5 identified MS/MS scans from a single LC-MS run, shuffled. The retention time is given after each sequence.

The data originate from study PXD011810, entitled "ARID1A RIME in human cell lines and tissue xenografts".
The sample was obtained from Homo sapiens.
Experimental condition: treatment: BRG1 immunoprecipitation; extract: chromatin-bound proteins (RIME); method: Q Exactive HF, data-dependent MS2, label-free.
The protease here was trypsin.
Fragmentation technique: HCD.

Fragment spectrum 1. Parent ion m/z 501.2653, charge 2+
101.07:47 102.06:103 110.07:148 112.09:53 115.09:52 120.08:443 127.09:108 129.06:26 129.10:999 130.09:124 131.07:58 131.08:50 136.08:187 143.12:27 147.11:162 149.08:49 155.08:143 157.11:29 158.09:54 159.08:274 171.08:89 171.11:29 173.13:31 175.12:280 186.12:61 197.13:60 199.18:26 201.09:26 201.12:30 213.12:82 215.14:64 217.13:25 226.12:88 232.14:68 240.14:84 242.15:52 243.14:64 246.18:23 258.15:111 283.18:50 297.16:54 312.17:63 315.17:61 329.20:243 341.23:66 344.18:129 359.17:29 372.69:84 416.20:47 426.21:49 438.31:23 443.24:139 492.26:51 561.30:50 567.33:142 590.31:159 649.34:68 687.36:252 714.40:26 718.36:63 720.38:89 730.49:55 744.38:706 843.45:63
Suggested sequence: TGVGPFNPGR
Assignment confidence: 0.99
Peak assignments:
101.07 47 none
102.06 103 none
110.07 148 none
112.09 53 R-NH3 immonium
115.09 52 none
120.08 443 F immonium
127.09 108 int. GP-CO
129.06 26 none
129.10 999 none
130.09 124 none
131.07 58 none
131.08 50 a2
136.08 187 none
143.12 27 none
147.11 162 none
149.08 49 none
155.08 143 int. GP
157.11 29 y1-H2O
158.09 54 y1-NH3
159.08 274 b2
171.08 89 none
171.11 29 none
173.13 31 none
175.12 280 y1
186.12 61 none
197.13 60 none
199.18 26 none
201.09 26 none
201.12 30 none
213.12 82 none
215.14 64 none
217.13 25 none
226.12 88 none
232.14 68 y2
240.14 84 b3-H2O
242.15 52 none
243.14 64 none
246.18 23 none
258.15 111 b3
283.18 50 none
297.16 54 b4-H2O
312.17 63 y3-NH3
315.17 61 b4
329.20 243 y3
341.23 66 none
344.18 129 y6(2+)
359.17 29 int. PFN
372.69 84 y7(2+)
416.20 47 int. GPFN
426.21 49 y4-NH3
438.31 23 none
443.24 139 y4
492.26 51 p-H2O(2+)
561.30 50 none
567.33 142 none
590.31 159 y5
649.34 68 none
687.36 252 y6
714.40 26 none
718.36 63 none
720.38 89 none
730.49 55 none
744.38 706 y7
843.45 63 y8
tR = 28.8 min

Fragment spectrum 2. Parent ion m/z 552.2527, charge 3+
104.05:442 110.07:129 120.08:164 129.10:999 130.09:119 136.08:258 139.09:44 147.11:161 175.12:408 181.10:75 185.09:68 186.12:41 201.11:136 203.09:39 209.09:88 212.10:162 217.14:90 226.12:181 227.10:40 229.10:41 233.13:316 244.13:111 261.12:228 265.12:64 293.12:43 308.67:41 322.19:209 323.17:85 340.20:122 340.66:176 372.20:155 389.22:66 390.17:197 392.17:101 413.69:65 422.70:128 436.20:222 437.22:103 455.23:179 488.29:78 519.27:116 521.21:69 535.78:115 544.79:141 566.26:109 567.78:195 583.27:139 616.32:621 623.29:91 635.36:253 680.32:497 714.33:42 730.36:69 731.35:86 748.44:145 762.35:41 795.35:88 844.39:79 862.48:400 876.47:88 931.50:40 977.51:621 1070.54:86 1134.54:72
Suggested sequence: MPYEPNKDPFGGM[+15.9949]R
Assignment confidence: 0.99
Peak assignments:
104.05 442 M immonium
110.07 129 none
120.08 164 F immonium
129.10 999 none
130.09 119 none
136.08 258 Y immonium
139.09 44 none
147.11 161 none
175.12 408 y1
181.10 75 none
185.09 68 none
186.12 41 none
201.11 136 a2
203.09 39 none
209.09 88 none
212.10 162 none
217.14 90 none
226.12 181 none
227.10 40 none
229.10 41 b2
233.13 316 none
244.13 111 none
261.12 228 none
265.12 64 none
293.12 43 none
308.67 41 y6-CH4SO(2+)
322.19 209 none
323.17 85 none
340.20 122 int. PNK
340.66 176 y6(2+)
372.20 155 y4-CH4SO
389.22 66 none
390.17 197 int. PYE
392.17 101 b3
413.69 65 none
422.70 128 none
436.20 222 y4
437.22 103 none
455.23 179 int. PNKD
488.29 78 none
519.27 116 y5-CH4SO
521.21 69 b4
535.78 115 y10-CH4SO(2+)
544.79 141 none
566.26 109 none
567.78 195 y10(2+)
583.27 139 y5
616.32 621 y6-CH4SO
623.29 91 y11-H2O(2+)
635.36 253 none
680.32 497 y6
714.33 42 none
730.36 69 y13-CH4SO(2+)
731.35 86 y7-CH4SO
748.44 145 none
762.35 41 y13(2+)
795.35 88 y7
844.39 79 none
862.48 400 none
876.47 88 none
931.50 40 none
977.51 621 none
1070.54 86 y10-CH4SO
1134.54 72 y10
tR = 31.0 min

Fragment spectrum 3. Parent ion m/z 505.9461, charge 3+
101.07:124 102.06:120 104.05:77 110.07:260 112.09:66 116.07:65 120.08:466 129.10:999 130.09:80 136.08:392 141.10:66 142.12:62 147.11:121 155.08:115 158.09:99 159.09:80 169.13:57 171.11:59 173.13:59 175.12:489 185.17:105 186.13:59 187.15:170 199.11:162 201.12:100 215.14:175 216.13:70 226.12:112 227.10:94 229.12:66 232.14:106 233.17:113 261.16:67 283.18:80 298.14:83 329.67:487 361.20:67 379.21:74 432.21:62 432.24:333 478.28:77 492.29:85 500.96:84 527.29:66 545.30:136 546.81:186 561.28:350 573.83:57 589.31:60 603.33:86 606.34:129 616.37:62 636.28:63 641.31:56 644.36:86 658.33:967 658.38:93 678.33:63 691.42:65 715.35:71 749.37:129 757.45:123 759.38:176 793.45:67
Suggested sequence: ITSKDIVTPEAWR
Assignment confidence: 0.99
Peak assignments:
101.07 124 none
102.06 120 E immonium
104.05 77 none
110.07 260 none
112.09 66 R-NH3 immonium
116.07 65 none
120.08 466 none
129.10 999 none
130.09 80 none
136.08 392 none
141.10 66 none
142.12 62 none
147.11 121 none
155.08 115 none
158.09 99 y1-NH3
159.09 80 W immonium
169.13 57 none
171.11 59 int. TP-CO
173.13 59 int. VT-CO
175.12 489 y1
185.17 105 none
186.13 59 none
187.15 170 a2
199.11 162 int. TP
201.12 100 int. VT
215.14 175 b2
216.13 70 int. SK
226.12 112 none
227.10 94 int. PE
229.12 66 int. DI
232.14 106 none
233.17 113 none
261.16 67 none
283.18 80 none
298.14 83 int. PEA
329.67 487 y5(2+)
361.20 67 y2
379.21 74 none
432.21 62 int. TSKD
432.24 333 y3
478.28 77 b9(2+)
492.29 85 none
500.96 84 none
527.29 66 b5-H2O
545.30 136 b5
546.81 186 none
561.28 350 y4
573.83 57 none
589.31 60 none
603.33 86 none
606.34 129 none
616.37 62 none
636.28 63 none
641.31 56 y5-NH3
644.36 86 none
658.33 967 y5
658.38 93 b6
678.33 63 none
691.42 65 none
715.35 71 none
749.37 129 none
757.45 123 b7
759.38 176 y6
793.45 67 none
tR = 37.8 min

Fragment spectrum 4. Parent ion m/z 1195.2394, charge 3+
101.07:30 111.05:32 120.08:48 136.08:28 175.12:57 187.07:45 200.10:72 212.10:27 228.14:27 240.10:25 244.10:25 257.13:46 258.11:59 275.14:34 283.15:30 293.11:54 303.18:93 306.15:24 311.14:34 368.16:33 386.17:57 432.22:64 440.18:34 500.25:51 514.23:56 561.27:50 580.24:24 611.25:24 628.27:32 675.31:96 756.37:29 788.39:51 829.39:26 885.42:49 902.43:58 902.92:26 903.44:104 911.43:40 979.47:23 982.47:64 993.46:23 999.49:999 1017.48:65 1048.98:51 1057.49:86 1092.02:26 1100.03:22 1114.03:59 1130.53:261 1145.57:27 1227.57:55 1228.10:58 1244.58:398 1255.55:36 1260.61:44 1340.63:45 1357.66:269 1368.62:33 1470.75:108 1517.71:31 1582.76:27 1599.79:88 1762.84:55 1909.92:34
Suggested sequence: ADAQQNKFNKDQQSAFYEILNMPNLNEEQR
Assignment confidence: 0.99
Peak assignments:
101.07 30 Q immonium
111.05 32 none
120.08 48 F immonium
136.08 28 Y immonium
175.12 57 y1
187.07 45 b2
200.10 72 int. AQ
212.10 27 int. PN
228.14 27 int. LN
240.10 25 b3-H2O
244.10 25 int. DQ
257.13 46 int. QQ
258.11 59 b3
275.14 34 none
283.15 30 int. FY-CO
293.11 54 int. YE
303.18 93 y2
306.15 24 int. SAF
311.14 34 int. FY
368.16 33 b4-H2O
386.17 57 b4
432.22 64 y3
440.18 34 int. FYE
500.25 51 y8(2+)
514.23 56 b5
561.27 50 y4
580.24 24 none
611.25 24 b6-NH3
628.27 32 b6
675.31 96 y5
756.37 29 b7
788.39 51 y6
829.39 26 b15-NH3(2+)
885.42 49 b8-H2O
902.43 58 y7
902.92 26 b16-NH3(2+)
903.44 104 b8
911.43 40 b16(2+)
979.47 23 none
982.47 64 y8-NH3
993.46 23 none
999.49 999 y8
1017.48 65 b9
1048.98 51 b18-NH3(2+)
1057.49 86 b18(2+)
1092.02 26 none
1100.03 22 none
1114.03 59 b19(2+)
1130.53 261 y9
1145.57 27 b10
1227.57 55 none
1228.10 58 none
1244.58 398 y10
1255.55 36 none
1260.61 44 b11
1340.63 45 y11-NH3
1357.66 269 y11
1368.62 33 none
1470.75 108 y12
1517.71 31 none
1582.76 27 y13-NH3
1599.79 88 y13
1762.84 55 y14
1909.92 34 y15
tR = 55.5 min

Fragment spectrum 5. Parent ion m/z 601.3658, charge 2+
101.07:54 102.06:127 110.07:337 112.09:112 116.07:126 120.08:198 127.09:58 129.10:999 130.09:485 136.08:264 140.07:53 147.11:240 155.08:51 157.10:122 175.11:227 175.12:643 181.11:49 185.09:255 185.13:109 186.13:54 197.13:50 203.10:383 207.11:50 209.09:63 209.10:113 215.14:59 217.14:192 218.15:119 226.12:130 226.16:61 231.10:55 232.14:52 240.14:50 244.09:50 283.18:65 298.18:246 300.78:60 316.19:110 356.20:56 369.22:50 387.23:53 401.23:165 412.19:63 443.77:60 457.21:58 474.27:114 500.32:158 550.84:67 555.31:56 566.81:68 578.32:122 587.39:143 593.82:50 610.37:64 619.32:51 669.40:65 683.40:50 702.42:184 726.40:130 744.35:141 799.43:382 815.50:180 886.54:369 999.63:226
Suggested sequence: TTLALDKQLAK
Assignment confidence: 0.99
Peak assignments:
101.07 54 Q immonium
102.06 127 none
110.07 337 none
112.09 112 none
116.07 126 none
120.08 198 none
127.09 58 none
129.10 999 y1-H2O
130.09 485 y1-NH3
136.08 264 none
140.07 53 none
147.11 240 y1
155.08 51 none
157.10 122 none
175.11 227 a2
175.12 643 none
181.11 49 none
185.09 255 b2-H2O
185.13 109 none
186.13 54 none
197.13 50 none
203.10 383 b2
207.11 50 none
209.09 63 none
209.10 113 none
215.14 59 none
217.14 192 none
218.15 119 y2
226.12 130 none
226.16 61 none
231.10 55 none
232.14 52 none
240.14 50 none
244.09 50 none
283.18 65 none
298.18 246 b3-H2O
300.78 60 none
316.19 110 b3
356.20 56 none
369.22 50 b4-H2O
387.23 53 b4
401.23 165 none
412.19 63 none
443.77 60 y8(2+)
457.21 58 none
474.27 114 none
500.32 158 b5
550.84 67 y10(2+)
555.31 56 none
566.81 68 none
578.32 122 none
587.39 143 y5
593.82 50 none
610.37 64 none
619.32 51 none
669.40 65 none
683.40 50 none
702.42 184 y6
726.40 130 none
744.35 141 none
799.43 382 none
815.50 180 y7
886.54 369 y8
999.63 226 y9
tR = 25.3 min